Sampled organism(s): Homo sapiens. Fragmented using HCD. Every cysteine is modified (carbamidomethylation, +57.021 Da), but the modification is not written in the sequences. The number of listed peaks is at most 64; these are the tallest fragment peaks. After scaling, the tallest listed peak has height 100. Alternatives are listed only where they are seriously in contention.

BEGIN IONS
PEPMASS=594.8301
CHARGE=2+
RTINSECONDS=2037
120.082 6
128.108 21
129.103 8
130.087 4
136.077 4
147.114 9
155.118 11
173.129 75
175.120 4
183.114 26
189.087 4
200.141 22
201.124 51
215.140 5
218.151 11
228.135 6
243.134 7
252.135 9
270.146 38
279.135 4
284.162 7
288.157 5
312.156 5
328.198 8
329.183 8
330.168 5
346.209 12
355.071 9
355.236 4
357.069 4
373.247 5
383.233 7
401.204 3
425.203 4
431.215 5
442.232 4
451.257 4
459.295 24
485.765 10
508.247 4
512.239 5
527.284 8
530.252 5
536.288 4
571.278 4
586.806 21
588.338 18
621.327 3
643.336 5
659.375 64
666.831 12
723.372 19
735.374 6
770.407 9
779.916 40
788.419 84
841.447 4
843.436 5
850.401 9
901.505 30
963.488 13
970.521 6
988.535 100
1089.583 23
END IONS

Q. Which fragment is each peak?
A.
y1 +K: 147.114
y2 +A: 218.151
y3 +Q: 346.209
y4 +L: 459.295
y5 +E: 588.338
y6 +A: 659.375
y7 +E: 788.419
y8 +L: 901.505
y8^2+: 451.257
y9 +S: 988.535
y10 +T: 1089.583
b2 +VT: 201.124
b3 +S: 288.157
y1-H2O: 129.103
y1-NH3: 130.087
y2-H2O: 200.141
y3-H2O: 328.198
y3-NH3: 329.183
y7-H2O: 770.407
y9-H2O: 970.521
y9-H2O^2+: 485.765
y10-H2O^2+: 536.288
b2-H2O: 183.114
b3-H2O: 270.146
b4-H2O: 383.233
a2: 173.129
int TS: 189.087
int LE-CO: 215.140
int LE: 243.134
int SLE-H2O: 312.156
int SLE: 330.168
int SLEA: 401.204
int TSLE: 431.215
int AELQ: 442.232

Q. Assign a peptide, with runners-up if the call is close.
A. VTSLEAELQAK (prob. 0.99)

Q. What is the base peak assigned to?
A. The peak at m/z 988.535 is assigned to y9, which represents the last 9 residues (SLEAELQAK), charge 1+.

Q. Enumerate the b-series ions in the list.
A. b2 and b3.

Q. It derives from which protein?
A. Sideroflexin-1 (SFXN1, Q9H9B4), residues 295 to 305.